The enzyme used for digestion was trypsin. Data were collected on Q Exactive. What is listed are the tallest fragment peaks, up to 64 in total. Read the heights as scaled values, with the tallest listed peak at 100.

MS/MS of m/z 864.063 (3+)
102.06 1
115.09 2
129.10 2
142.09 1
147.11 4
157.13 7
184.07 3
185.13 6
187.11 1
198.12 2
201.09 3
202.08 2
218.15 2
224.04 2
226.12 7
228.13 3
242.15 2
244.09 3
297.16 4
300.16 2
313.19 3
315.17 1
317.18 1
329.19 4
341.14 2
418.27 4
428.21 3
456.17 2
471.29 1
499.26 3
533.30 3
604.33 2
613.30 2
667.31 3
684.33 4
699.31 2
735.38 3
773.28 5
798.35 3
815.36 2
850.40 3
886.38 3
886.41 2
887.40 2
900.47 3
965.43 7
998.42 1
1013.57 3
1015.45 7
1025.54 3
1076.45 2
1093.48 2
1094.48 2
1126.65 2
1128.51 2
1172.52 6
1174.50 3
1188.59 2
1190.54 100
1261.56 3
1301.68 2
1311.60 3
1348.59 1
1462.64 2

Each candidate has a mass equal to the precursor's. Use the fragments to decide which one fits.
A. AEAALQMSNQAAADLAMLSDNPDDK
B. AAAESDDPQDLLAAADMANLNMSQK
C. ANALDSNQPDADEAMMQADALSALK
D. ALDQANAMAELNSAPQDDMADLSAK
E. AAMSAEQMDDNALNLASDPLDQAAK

D fits best. Matches (b and y ions) = 3 for A, 1 for B, 2 for C, 23 for D and 2 for E.

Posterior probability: 99%
Annotation: 102.06 imm(E), 129.10 y_1-H2O, 147.11 y_1, 157.13 a_2, 184.07 NS-H2O internal, 185.13 b_2, 198.12 PQ-CO internal, 201.09 AE internal, 202.08 NS internal, 218.15 y_2, 226.12 PQ internal, 228.13 LN internal, 244.09 DQ internal, 297.16 APQ internal, 300.16 b_3, 315.17 LNS internal, 341.14 PQD internal, 418.27 y_4, 428.21 b_4, 456.17 PQDD internal, 499.26 b_5, 533.30 y_5, 604.33 y_6, 613.30 b_6, 667.31 b_7-NH3, 684.33 b_7, 735.38 y_7, 798.35 b_8-NH3, 815.36 b_8, 850.40 y_8, 886.41 b_9, 965.43 y_9, 998.42 b_10-NH3, 1015.45 b_10, 1076.45 y_10-NH3, 1093.48 y_10, 1094.48 y_10+i, 1128.51 b_11, 1172.52 y_11-H2O, 1190.54 y_11, 1261.56 y_12, 1311.60 b_13-H2O, 1348.59 y_13, 1462.64 y_14